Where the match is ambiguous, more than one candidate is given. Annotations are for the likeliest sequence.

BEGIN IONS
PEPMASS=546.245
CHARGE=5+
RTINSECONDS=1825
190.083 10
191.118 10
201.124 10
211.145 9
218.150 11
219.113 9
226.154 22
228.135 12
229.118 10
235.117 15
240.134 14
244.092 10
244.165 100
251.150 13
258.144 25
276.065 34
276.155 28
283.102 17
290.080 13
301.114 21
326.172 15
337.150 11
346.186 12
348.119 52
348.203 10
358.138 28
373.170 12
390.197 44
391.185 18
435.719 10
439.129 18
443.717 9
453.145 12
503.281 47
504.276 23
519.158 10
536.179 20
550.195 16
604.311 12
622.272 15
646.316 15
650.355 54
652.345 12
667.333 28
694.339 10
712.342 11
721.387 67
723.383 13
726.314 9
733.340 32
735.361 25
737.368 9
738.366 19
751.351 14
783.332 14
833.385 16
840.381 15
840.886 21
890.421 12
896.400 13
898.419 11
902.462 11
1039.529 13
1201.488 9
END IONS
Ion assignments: y2 +PK = 244.165, y5 +C(+57.02)SL = 604.311, y8 +GQI = 902.462, y9 +H = 1039.529, y11^2 +HD = 646.316, y12^2 +C(+71.04) = 733.340, y14^2 +DV = 840.381, b2 +DC(+57.02) = 276.065, b3 +Y = 439.129, b4 +P = 536.179, y2-H2O = 226.154, internal DGQ = 301.114, internal PLD = 326.172, y14^2 M+1 = 840.886
Proposed peptide: DC(+57.02)YPLDGQVDVC(+71.04)HDHGQIC(+57.02)SLPK
Match confidence: possible
Neutral mass: 2726.189 Da

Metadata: Organism of origin: Trichuris suis. SDS-PAGE band excised, reduced, alkylated, in-gel trypsin digestion; nano-LC on Acclaim PepMap C18 (25 cm) with acetonitrile/formic acid gradient; Q Exactive HF Orbitrap, positive mode, top-10 HCD data-dependent acquisition. Protease used: trypsin.